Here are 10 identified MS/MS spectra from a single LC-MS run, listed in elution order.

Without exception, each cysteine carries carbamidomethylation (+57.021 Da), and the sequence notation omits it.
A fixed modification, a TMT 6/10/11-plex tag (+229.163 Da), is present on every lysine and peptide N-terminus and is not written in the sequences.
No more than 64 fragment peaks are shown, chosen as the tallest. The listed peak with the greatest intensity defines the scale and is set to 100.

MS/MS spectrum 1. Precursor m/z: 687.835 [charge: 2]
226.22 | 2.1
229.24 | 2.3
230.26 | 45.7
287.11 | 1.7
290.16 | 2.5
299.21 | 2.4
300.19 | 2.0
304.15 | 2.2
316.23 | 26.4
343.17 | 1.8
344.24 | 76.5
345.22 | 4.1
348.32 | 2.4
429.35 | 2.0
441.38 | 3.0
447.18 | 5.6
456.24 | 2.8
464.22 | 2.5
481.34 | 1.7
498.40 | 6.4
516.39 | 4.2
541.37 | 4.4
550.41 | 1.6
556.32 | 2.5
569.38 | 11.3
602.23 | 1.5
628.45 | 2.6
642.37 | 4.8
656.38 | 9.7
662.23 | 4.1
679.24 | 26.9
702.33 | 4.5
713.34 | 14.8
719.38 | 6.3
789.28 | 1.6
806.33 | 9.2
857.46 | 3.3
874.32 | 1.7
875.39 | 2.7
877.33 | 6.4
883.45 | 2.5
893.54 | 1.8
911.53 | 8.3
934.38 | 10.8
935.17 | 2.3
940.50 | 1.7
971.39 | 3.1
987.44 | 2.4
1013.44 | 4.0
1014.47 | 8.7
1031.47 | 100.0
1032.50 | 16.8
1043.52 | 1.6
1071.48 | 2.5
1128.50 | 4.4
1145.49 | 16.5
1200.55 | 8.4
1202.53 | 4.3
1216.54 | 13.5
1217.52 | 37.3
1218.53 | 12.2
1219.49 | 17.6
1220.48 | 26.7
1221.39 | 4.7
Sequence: NPGASGPTCER
Reliability: 99%
Competing matches: n/a
Modifications: only the fixed ones | Explained intensity: 58% | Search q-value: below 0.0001
Annotation: y2-NH3 (287.11) | y2 (304.15) | a1 (316.23) | b1 (344.24) | b2 (441.38) | y3-NH3 (447.18) | y3 (464.22) | b3-NH3 (481.34) | b3 (498.40) | y10++ (516.39) | a4 (541.37) | b4 (569.38) | a5 (628.45) | b5 (656.38) | y5 (662.23) | y6-NH3 (702.33) | b6 (713.34) | y6 (719.38) | y7 (806.33) | y8 (877.33) | a8 (883.45) | b8-H2O (893.54) | b8 (911.53) | y9 (934.38) | y10-H2O (1013.44) | y10-NH3 (1014.47) | y10 (1031.47) | y10 isotope (1032.50) | b9 (1071.48) | b10 (1200.55)

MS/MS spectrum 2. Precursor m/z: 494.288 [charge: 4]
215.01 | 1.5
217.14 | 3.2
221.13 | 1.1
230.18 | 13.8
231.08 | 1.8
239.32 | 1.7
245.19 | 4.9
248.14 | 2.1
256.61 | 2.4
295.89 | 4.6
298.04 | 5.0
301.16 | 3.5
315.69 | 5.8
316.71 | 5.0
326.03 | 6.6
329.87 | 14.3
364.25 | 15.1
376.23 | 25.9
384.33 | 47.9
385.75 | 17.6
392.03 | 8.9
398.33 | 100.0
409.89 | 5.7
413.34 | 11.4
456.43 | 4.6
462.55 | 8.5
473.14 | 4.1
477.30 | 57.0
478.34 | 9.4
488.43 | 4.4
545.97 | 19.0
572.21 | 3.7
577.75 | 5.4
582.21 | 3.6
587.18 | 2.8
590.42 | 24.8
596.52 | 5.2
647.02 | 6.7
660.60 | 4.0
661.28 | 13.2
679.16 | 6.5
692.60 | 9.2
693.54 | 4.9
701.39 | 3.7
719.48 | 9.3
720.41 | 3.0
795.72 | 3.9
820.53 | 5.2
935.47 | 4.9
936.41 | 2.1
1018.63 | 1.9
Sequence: AKHPM[Oxidation]DTEITK
Reliability: 99%
Competing matches: n/a
Modifications: oxidation on M5 | Explained intensity: 55% | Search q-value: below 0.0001
Annotation: y3++ (295.89) | b1 (301.16) | b2++ (329.87) | y1 (376.23) | b6+++ (385.75) | b3++ (398.33) | b8+++ (462.55) | y2 (477.30) | y2 isotope (478.34) | b6++ (577.75) | y3 (590.42) | y4-H2O (701.39) | y4 (719.48) | y4 isotope (720.41) | y5 (820.53) | y6 (935.47) | y6 isotope (936.41)

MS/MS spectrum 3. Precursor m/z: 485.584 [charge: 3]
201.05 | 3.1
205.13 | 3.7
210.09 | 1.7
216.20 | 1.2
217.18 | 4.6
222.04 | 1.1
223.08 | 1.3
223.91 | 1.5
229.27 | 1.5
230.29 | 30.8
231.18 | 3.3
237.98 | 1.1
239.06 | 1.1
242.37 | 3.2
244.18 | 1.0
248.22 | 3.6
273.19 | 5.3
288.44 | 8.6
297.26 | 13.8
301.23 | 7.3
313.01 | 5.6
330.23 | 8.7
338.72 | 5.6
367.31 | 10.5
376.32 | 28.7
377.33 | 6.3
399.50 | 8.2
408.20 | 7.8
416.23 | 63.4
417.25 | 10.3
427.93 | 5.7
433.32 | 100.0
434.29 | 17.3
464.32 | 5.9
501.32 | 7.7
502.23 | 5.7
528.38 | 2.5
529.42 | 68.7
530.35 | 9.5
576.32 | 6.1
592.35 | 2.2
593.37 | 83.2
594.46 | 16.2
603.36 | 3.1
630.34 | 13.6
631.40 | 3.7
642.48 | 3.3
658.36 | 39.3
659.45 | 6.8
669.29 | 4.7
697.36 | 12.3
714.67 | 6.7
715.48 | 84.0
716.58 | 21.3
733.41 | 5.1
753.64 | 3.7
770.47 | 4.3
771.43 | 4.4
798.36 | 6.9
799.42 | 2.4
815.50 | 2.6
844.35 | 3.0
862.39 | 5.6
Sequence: ADLEGM[Oxidation]CGK
Reliability: 99%
Competing matches: n/a
Modifications: oxidation on M6 | Explained intensity: 76% | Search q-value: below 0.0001
Annotation: y2++ (217.18) | a1 (273.19) | y3++ (297.26) | b1 (301.23) | y1 (376.32) | y1 isotope (377.33) | y5++ (399.50) | b2 (416.23) | b2 isotope (417.25) | y2 (433.32) | y2 isotope (434.29) | a3 (501.32) | b3 (529.42) | b3 isotope (530.35) | y3-NH3 (576.32) | y3 (593.37) | y3 isotope (594.46) | b4 (658.36) | b4 isotope (659.45) | b5-H2O (697.36) | b5 (715.48) | b5 isotope (716.58) | b6 (862.39)

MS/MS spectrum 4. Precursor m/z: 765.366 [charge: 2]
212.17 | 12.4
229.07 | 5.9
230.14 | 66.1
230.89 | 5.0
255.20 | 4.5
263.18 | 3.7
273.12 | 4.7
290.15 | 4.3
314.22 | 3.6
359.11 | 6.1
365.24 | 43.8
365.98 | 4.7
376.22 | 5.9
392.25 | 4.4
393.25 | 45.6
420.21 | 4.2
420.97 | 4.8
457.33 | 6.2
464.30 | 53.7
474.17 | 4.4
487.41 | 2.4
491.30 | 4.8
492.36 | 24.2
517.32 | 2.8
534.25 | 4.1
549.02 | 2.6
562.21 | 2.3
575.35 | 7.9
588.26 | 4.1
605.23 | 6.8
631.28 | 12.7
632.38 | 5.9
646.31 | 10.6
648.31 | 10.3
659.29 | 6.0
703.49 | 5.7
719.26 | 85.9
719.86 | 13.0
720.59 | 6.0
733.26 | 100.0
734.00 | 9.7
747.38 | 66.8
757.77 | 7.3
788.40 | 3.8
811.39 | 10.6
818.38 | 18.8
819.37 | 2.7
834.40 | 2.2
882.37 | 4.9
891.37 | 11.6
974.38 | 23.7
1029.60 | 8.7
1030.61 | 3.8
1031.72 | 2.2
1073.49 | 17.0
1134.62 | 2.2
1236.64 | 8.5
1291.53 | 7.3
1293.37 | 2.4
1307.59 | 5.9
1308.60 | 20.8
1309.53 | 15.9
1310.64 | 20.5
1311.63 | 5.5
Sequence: YVM[Oxidation]GDAPNFDR
Reliability: 99%
Competing matches: n/a
Modifications: oxidation on M3 | Explained intensity: 37% | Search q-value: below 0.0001
Annotation: y2-NH3 (273.12) | y2 (290.15) | a1 (365.24) | b1 (393.25) | y3-NH3 (420.21) | a2 (464.30) | b2 (492.36) | y4-NH3 (534.25) | y5-NH3 (631.28) | y5-NH3 isotope (632.38) | y5 (648.31) | y6 (719.26) | b5 (811.39) | y7 (834.40) | b6 (882.37) | y8 (891.37)

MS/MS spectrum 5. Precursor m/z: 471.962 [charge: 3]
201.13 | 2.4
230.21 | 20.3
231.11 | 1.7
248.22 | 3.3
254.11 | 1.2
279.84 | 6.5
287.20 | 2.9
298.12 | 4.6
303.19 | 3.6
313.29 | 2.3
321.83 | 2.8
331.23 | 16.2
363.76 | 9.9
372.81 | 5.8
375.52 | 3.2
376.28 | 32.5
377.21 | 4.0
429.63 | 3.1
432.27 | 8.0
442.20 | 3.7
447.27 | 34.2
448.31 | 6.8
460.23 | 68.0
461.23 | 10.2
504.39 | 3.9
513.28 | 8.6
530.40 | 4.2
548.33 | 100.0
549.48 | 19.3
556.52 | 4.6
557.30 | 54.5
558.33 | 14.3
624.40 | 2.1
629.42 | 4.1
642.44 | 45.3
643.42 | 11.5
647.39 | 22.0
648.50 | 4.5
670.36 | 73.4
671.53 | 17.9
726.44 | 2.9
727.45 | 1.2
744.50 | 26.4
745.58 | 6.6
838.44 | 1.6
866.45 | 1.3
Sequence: TEPIPVTAK
Reliability: 99%
Competing matches: n/a
Modifications: only the fixed ones | Explained intensity: 81% | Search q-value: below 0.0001
Annotation: a1 (303.19) | b1 (331.23) | y5-H2O++ (363.76) | y5++ (372.81) | y1 (376.28) | y1 isotope (377.21) | a2 (432.27) | b2-H2O (442.20) | y2 (447.27) | y2 isotope (448.31) | b2 (460.23) | b2 isotope (461.23) | y3-H2O (530.40) | y3 (548.33) | y3 isotope (549.48) | b3 (557.30) | b3 isotope (558.33) | y4-H2O (629.42) | y4 (647.39) | y4 isotope (648.50) | b4 (670.36) | b4 isotope (671.53) | y5-H2O (726.44) | y5-H2O isotope (727.45) | y5 (744.50) | y5 isotope (745.58) | b6 (866.45)

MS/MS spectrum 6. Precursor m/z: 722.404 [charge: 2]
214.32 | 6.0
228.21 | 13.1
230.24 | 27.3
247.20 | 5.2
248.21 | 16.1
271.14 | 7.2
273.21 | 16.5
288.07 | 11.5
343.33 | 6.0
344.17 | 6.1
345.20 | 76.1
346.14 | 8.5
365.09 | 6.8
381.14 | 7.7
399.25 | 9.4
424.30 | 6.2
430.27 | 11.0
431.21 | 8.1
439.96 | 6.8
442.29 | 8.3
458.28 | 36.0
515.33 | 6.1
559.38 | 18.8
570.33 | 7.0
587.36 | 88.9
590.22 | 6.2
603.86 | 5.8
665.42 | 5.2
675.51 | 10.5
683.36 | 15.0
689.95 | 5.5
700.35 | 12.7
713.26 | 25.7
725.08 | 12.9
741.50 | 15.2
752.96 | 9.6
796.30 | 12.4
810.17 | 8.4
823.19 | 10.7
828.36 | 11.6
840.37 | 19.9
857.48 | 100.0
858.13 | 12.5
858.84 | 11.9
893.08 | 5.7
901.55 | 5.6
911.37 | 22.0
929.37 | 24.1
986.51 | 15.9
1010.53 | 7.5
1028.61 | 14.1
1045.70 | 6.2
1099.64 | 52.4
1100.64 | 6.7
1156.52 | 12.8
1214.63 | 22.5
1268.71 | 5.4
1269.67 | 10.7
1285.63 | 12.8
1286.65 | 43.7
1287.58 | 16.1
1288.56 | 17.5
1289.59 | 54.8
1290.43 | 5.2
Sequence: DLEPGSTVQLR
Reliability: 99%
Competing matches: n/a
Modifications: only the fixed ones | Explained intensity: 55% | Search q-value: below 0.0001
Annotation: y2-NH3 (271.14) | y2 (288.07) | y6-H2O++ (343.33) | b1 (345.20) | y3-NH3 (399.25) | a2 (430.27) | b2 (458.28) | y4 (515.33) | a3 (559.38) | b3-NH3 (570.33) | b3 (587.36) | p-H2O++ (713.26) | b5 (741.50) | b6 (828.36) | y8-NH3 (840.37) | y8 (857.48) | a7 (901.55) | b7 (929.37) | y9 (986.51) | b8-H2O (1010.53) | b8 (1028.61) | y10 (1099.64) | y10 isotope (1100.64) | b9 (1156.52) | b10 (1269.67)

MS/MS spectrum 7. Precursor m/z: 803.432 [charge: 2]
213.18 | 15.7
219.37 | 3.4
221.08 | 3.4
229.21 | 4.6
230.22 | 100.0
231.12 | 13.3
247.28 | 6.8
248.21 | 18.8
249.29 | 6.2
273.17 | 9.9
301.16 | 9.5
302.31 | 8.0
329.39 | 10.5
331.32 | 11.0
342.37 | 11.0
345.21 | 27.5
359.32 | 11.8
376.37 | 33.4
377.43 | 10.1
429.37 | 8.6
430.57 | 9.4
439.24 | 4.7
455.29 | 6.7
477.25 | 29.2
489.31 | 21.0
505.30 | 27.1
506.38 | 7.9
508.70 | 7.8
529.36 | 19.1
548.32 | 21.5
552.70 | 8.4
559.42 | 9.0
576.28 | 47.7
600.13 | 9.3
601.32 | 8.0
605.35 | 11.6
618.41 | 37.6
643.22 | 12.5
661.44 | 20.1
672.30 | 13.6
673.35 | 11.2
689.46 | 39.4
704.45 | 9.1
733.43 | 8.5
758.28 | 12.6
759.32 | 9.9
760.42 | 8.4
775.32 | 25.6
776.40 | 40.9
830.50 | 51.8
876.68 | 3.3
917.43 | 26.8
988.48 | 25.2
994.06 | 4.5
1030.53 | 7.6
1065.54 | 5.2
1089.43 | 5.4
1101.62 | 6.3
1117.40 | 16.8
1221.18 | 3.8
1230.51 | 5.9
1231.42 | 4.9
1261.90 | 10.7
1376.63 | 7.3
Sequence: DCALSPDELK
Reliability: 99%
Competing matches: n/a
Modifications: only the fixed ones | Explained intensity: 54% | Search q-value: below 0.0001
Annotation: b1 (345.21) | y1-NH3 (359.32) | y1 (376.37) | y1 isotope (377.43) | a2 (477.25) | y2 (489.31) | b2 (505.30) | b2 isotope (506.38) | a3 (548.32) | b3 (576.28) | y3 (618.41) | a4 (661.44) | b4-NH3 (672.30) | b4 (689.46) | y4 (733.43) | b5 (776.40) | y5 (830.50) | y6 (917.43) | b7 (988.48) | y7 (1030.53) | a8 (1089.43) | y8 (1101.62) | b8 (1117.40) | b9 (1230.51) | b9 isotope (1231.42)

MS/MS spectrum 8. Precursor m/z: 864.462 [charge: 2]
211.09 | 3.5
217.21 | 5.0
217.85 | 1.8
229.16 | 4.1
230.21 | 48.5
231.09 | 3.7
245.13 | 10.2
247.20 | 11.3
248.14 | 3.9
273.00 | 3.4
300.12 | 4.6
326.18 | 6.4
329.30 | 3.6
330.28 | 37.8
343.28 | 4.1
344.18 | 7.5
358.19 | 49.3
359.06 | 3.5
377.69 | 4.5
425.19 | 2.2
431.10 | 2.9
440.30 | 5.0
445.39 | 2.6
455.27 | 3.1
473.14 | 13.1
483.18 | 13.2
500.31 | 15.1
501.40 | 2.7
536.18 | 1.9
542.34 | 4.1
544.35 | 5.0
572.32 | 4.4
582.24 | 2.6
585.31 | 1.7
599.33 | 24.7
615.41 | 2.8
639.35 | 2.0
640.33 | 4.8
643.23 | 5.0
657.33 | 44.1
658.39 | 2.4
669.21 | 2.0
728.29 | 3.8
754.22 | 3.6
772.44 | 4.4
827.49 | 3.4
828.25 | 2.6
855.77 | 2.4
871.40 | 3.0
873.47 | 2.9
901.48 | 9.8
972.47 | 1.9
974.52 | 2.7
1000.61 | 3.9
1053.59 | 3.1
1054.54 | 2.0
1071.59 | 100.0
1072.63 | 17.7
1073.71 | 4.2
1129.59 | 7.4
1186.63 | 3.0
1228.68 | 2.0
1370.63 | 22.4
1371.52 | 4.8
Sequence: QPSDPFVEVPLDR
Reliability: 99%
Competing matches: n/a
Modifications: only the fixed ones | Explained intensity: 67% | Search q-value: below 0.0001
Annotation: a1 (330.28) | b1 (358.19) | b1 isotope (359.06) | b2 (455.27) | y4-NH3 (483.18) | y4 (500.31) | y4 isotope (501.40) | b3 (542.34) | y5-NH3 (582.24) | y5 (599.33) | b4-H2O (639.35) | b4-NH3 (640.33) | b4 (657.33) | b4 isotope (658.39) | y6 (728.29) | y7 (827.49) | a6 (873.47) | b6 (901.48) | y8 (974.52) | b7 (1000.61) | y9-H2O (1053.59) | y9 (1071.59) | y9 isotope (1072.63) | b8 (1129.59) | y10 (1186.63) | b9 (1228.68) | y12 (1370.63) | y12 isotope (1371.52)

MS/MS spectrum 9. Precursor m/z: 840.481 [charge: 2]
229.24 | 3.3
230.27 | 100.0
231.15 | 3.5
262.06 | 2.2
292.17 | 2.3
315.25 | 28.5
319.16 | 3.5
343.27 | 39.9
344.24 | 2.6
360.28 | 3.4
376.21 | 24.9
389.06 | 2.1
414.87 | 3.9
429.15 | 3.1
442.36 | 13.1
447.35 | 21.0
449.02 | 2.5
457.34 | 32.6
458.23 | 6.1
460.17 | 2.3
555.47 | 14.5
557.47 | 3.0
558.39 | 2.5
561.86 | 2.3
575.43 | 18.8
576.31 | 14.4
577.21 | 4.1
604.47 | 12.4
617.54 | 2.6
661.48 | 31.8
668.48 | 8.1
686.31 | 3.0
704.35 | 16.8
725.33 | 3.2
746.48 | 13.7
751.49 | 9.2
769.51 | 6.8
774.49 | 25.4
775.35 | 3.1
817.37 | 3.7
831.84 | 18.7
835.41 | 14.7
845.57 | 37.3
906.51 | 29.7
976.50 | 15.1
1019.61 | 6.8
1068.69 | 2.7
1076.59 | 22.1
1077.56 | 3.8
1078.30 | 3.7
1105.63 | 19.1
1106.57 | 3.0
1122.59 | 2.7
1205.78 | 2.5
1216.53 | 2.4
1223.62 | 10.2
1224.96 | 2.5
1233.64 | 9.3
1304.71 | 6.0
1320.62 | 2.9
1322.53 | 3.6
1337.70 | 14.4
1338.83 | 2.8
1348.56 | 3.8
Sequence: LNFGLAMEQAK
Reliability: 99%
Competing matches: n/a
Modifications: only the fixed ones | Explained intensity: 64% | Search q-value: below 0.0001
Annotation: a1 (315.25) | b1 (343.27) | y1 (376.21) | y2 (447.35) | b2 (457.34) | b2 isotope (458.23) | y3-H2O (557.47) | y3 (575.43) | b3 (604.47) | b4 (661.48) | y4 (704.35) | a5 (746.48) | b5 (774.49) | b5 isotope (775.35) | y5-H2O (817.37) | y5 (835.41) | b6 (845.57) | y6 (906.51) | b7 (976.50) | y7 (1019.61) | y8 (1076.59) | b8 (1105.63) | b8 isotope (1106.57) | y9 (1223.62) | b9 (1233.64) | b10 (1304.71) | y10-NH3 (1320.62) | y10 (1337.70) | y10 isotope (1338.83)

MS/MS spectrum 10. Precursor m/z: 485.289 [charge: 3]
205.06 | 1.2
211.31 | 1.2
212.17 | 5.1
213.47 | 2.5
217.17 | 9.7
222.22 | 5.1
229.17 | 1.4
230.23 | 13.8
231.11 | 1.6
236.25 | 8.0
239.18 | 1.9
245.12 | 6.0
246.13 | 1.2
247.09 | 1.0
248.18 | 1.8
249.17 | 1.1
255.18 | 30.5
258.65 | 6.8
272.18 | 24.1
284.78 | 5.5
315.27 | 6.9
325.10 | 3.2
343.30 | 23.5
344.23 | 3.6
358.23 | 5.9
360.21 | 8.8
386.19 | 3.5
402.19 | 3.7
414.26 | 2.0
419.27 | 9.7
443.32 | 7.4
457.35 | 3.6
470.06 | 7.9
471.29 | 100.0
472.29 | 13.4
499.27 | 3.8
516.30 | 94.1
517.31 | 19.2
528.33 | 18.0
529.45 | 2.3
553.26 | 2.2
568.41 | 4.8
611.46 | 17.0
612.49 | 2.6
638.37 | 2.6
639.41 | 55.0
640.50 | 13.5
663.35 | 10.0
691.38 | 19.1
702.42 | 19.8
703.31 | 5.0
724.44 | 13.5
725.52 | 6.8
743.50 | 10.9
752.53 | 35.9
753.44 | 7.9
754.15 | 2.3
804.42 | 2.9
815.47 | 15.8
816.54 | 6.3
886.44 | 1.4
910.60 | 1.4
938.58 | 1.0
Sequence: LQPALWPFPR
Reliability: 99%
Competing matches: n/a
Modifications: only the fixed ones | Explained intensity: 71% | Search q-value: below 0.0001
Annotation: b2++ (236.25) | y2-NH3 (255.18) | y4++ (258.65) | y2 (272.18) | a1 (315.27) | b1 (343.30) | y3-NH3 (402.19) | y3 (419.27) | a2 (443.32) | b2 (471.29) | b2 isotope (472.29) | y4-NH3 (499.27) | y4 (516.30) | y4 isotope (517.31) | b3 (568.41) | a4 (611.46) | b4 (639.41) | y5 (702.42) | y5 isotope (703.31) | b5 (752.53) | b5 isotope (753.44) | y6 (815.47) | y6 isotope (816.54) | b6 (938.58)

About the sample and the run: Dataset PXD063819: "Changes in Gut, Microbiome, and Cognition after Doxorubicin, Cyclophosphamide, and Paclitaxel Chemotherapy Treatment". The analysed material came from Mus musculus. The proteins had been digested by trypsin. Note that the instrument was Orbitrap Eclipse. Fragments were measured at unit resolution, so match them within 0.5 m/z.